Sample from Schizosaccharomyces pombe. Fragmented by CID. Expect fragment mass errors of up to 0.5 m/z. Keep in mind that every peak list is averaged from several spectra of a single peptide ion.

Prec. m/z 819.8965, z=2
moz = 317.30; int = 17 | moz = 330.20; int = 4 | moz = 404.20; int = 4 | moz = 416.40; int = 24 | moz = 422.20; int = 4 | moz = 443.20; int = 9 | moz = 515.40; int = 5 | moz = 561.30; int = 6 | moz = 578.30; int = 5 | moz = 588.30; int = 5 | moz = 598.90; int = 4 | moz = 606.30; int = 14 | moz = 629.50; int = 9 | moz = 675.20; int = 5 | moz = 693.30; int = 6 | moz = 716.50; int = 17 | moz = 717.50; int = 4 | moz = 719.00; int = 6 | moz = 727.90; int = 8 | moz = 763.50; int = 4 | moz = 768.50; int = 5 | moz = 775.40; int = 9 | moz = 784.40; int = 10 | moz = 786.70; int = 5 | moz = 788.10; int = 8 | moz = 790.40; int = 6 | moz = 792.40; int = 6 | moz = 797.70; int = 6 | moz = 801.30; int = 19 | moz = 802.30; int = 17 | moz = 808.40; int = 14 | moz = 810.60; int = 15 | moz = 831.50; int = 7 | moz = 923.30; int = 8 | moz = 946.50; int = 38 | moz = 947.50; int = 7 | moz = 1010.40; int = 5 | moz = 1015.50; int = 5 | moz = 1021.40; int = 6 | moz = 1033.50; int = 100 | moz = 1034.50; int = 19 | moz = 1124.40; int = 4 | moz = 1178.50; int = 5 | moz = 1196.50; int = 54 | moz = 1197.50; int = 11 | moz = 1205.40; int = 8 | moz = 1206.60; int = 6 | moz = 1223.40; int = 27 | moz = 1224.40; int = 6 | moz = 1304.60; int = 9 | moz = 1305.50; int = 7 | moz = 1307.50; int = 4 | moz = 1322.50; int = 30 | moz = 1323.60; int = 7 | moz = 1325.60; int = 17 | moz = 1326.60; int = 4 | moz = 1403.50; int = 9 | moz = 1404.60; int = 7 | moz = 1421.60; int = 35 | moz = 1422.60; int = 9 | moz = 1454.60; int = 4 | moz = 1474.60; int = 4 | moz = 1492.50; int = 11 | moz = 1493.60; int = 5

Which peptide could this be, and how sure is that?
LAEEYSDDSNVVVAK (confidence 99%)

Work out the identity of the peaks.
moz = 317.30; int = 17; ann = y3+ | moz = 330.20; int = 4; ann = ? | moz = 404.20; int = 4; ann = ? | moz = 416.40; int = 24; ann = y4+ or y8++ | moz = 422.20; int = 4; ann = ? | moz = 443.20; int = 9; ann = b4+ | moz = 515.40; int = 5; ann = y5+ | moz = 561.30; int = 6; ann = ? | moz = 578.30; int = 5; ann = a5+ | moz = 588.30; int = 5; ann = b5-H2O+ | moz = 598.90; int = 4; ann = y11++ | moz = 606.30; int = 14; ann = b5+ | moz = 629.50; int = 9; ann = y6+ | moz = 675.20; int = 5; ann = b6-H2O+ | moz = 693.30; int = 6; ann = b6+ | moz = 716.50; int = 17; ann = y7+ | moz = 717.50; int = 4; ann = y7+ 13C | moz = 719.00; int = 6; ann = ? | moz = 727.90; int = 8; ann = y13++ | moz = 763.50; int = 4; ann = y14++ | moz = 768.50; int = 5; ann = ? | moz = 775.40; int = 9; ann = ? | moz = 784.40; int = 10; ann = ? | moz = 786.70; int = 5; ann = ? | moz = 788.10; int = 8; ann = ? | moz = 790.40; int = 6; ann = b7-H2O+ | moz = 792.40; int = 6; ann = ? | moz = 797.70; int = 6; ann = ? | moz = 801.30; int = 19; ann = ? | moz = 802.30; int = 17; ann = ? | moz = 808.40; int = 14; ann = b7+ | moz = 810.60; int = 15; ann = ? | moz = 831.50; int = 7; ann = y8+ | moz = 923.30; int = 8; ann = b8+ | moz = 946.50; int = 38; ann = y9+ | moz = 947.50; int = 7; ann = y9+ 13C | moz = 1010.40; int = 5; ann = b9+ | moz = 1015.50; int = 5; ann = y10-H2O+ | moz = 1021.40; int = 6; ann = ? | moz = 1033.50; int = 100; ann = y10+ | moz = 1034.50; int = 19; ann = y10+ 13C | moz = 1124.40; int = 4; ann = b10+ | moz = 1178.50; int = 5; ann = y11-H2O+ | moz = 1196.50; int = 54; ann = y11+ | moz = 1197.50; int = 11; ann = y11+ 13C | moz = 1205.40; int = 8; ann = b11-H2O+ | moz = 1206.60; int = 6; ann = ? | moz = 1223.40; int = 27; ann = b11+ | moz = 1224.40; int = 6; ann = b11+ 13C | moz = 1304.60; int = 9; ann = b12-H2O+ | moz = 1305.50; int = 7; ann = ? | moz = 1307.50; int = 4; ann = y12-H2O+ | moz = 1322.50; int = 30; ann = b12+ | moz = 1323.60; int = 7; ann = b12+ 13C | moz = 1325.60; int = 17; ann = y12+ | moz = 1326.60; int = 4; ann = y12+ 13C | moz = 1403.50; int = 9; ann = b13-H2O+ | moz = 1404.60; int = 7; ann = ? | moz = 1421.60; int = 35; ann = b13+ | moz = 1422.60; int = 9; ann = b13+ 13C | moz = 1454.60; int = 4; ann = y13+ | moz = 1474.60; int = 4; ann = b14-H2O+ | moz = 1492.50; int = 11; ann = b14+ | moz = 1493.60; int = 5; ann = b14+ 13C

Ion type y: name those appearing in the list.
y3, y5, y6, y7, y8, y9, y10, y11, y12, y13 and y14.